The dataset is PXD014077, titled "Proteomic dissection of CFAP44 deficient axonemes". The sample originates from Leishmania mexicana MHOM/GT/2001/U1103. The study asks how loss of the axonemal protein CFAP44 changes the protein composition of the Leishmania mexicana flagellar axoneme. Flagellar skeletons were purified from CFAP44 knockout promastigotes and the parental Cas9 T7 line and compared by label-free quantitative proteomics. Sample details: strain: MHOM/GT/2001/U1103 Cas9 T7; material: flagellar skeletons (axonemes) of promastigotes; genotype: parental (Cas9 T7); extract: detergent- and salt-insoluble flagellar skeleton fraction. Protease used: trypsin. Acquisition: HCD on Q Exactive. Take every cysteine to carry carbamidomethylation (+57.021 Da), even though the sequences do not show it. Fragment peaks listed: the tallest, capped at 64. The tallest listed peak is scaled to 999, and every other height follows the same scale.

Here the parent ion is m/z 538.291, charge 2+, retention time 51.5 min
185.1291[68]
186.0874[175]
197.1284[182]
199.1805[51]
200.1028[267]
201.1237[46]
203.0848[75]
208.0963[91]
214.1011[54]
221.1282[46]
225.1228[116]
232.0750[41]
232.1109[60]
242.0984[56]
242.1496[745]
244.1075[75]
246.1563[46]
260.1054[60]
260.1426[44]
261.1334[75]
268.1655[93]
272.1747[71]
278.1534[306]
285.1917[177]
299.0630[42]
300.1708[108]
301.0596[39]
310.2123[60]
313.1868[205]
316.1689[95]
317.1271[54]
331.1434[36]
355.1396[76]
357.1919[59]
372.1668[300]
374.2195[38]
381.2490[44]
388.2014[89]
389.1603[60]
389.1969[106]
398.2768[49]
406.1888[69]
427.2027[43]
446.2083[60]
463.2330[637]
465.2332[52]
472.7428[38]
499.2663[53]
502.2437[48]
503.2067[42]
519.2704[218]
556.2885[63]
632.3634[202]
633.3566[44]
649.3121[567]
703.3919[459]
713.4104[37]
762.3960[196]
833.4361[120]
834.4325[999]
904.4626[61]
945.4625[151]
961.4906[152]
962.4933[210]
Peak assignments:
| m/z | ion |
|---|---|
| 834.4325 | y7 |
| 242.1496 | b2 |
| 703.3919 | y6 |
| 519.2704 | y4 |
| 962.4933 | y8 |
| 945.4625 | y8-NH3 |
| 225.1228 | b2-NH3 |
| 316.1689 | internal MAL |
| 406.1888 | y3 |
| 389.1603 | y3-NH3 |
| 502.2437 | y4-NH3 |
| 246.1563 | y2 |
| 260.1426 | y4++ |
| 427.2027 | b4-NH3 |
| 331.1434 | internal QMA |
Peptide call: LQMALLCAR, almost certain, 99%
Mods: only the fixed ones | Elemental formula: C45H82N14O12S2 | Share of listed intensity explained: 37% | Protein: Proteasome regulatory non-ATPase subunit,putative (LMXM_08_29_0120, E9AM67) | Residues: 285-293 | Neutral mass: 1074.567 Da